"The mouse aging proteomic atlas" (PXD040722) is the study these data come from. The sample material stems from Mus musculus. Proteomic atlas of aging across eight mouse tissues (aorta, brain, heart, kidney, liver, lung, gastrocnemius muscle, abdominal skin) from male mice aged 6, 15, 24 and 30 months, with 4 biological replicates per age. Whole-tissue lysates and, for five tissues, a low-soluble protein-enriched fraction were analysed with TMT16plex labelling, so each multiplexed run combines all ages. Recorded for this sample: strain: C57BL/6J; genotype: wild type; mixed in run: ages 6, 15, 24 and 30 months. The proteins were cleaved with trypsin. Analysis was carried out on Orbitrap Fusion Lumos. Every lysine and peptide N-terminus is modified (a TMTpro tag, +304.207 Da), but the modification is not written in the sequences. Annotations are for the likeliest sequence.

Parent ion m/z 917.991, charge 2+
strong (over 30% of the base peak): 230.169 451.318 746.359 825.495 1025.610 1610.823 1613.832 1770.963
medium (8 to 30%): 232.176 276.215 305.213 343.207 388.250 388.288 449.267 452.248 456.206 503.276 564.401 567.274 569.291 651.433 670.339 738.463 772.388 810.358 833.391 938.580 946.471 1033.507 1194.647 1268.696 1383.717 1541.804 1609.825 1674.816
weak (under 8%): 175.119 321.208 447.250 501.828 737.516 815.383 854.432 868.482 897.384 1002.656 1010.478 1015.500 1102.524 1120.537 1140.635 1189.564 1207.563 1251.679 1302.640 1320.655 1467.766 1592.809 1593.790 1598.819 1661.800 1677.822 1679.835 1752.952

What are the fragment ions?
y1+ (451.318), y2+ (564.401), y3+ (651.433), y4+ (738.463), y5+ (825.495), y6+ (938.580), y7+ (1025.610), y8+ (1140.635), y9+ (1268.696), y10+ (1383.717), b1+ (452.248), b2+ (567.274), b4+ (810.358), b5+ (897.384), b6+ (1010.478), y9-NH3+ (1251.679), b2-CH4SO+ (503.276), b4-CH4SO+ (746.359), b5-CH4SO+ (833.391), b6-CH4SO+ (946.471), b7-CH4SO+ (1033.507), b8-CH4SO+ (1120.537), b9-CH4SO+ (1207.563), b10-CH4SO+ (1320.655), whole tag (305.213)

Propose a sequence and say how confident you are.
M(ox)DQDSLSSSLK
Probability: 0.99

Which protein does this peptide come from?
Squalene synthase (Fdft1, P53798), residues 31 to 41 (not unique: other genes encoding it, 1).

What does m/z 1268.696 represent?
The signal at m/z 1268.696 is annotated y9+: the last 9 residues (QDSLSSSLK), charge 1+.

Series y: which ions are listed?
y1, y2, y3, y4, y5, y6, y7, y8, y9 and y10.